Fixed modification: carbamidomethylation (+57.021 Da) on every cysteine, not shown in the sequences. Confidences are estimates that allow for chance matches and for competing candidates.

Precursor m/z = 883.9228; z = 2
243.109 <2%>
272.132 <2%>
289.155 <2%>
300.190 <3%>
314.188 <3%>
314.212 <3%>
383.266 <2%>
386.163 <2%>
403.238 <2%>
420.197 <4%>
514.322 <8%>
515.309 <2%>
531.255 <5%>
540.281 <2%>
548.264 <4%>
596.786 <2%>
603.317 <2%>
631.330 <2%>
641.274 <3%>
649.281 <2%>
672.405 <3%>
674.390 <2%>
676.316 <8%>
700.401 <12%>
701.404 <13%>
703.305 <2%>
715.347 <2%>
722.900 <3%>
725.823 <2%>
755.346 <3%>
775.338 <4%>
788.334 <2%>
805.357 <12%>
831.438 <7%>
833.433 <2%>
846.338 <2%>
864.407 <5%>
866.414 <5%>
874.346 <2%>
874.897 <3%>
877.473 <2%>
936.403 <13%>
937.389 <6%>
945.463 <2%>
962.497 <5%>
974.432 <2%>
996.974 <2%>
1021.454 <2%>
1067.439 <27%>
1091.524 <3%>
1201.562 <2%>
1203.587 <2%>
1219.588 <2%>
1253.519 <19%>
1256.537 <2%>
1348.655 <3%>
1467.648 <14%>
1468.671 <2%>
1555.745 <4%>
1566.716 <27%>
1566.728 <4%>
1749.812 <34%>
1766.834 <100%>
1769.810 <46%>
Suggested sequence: TVVK[hydroxyisobutyryl]WMMEQQMNR - 0.90
Precursor error: -0.2 ppm | Explained intensity: 55% | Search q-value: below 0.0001 | Protein match: Dimethylaniline monooxygenase [N-oxide-forming] 2 (Fmo2, Q8K2I3) | Position in protein: 250-262 | Organism: Mus musculus | Observed mass: 1765.831 Da | Residues whose order the peaks leave open: T1-V2, M11-R13
Peak identities: {"y2-NH3": 272.132, "b3": 300.190, "int(EQQ)": 386.163, "y3": 420.197, "b4": 514.322, "y4": 548.264, "a5": 672.405, "y5": 676.316, "b5": 700.401, "y10-NH3²⁺": 725.823, "y11-NH3²⁺": 775.338, "y6-NH3": 788.334, "y6": 805.357, "b6": 831.438, "y7": 936.403, "b7-NH3": 945.463, "b7": 962.497, "y8": 1067.439, "b8": 1091.524, "b9-H2O": 1201.562, "b9": 1219.588, "y9": 1253.519, "y10": 1467.648, "y11": 1566.728, "parent": 1766.834}

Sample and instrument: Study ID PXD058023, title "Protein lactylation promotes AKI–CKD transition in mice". The sample was prepared from Mus musculus. The sample: material: kidney. Digestion protease: trypsin. Acquisition instrument: timsTOF Pro. Fragment peaks have been charge-reduced to 1+ wherever their charge could be determined.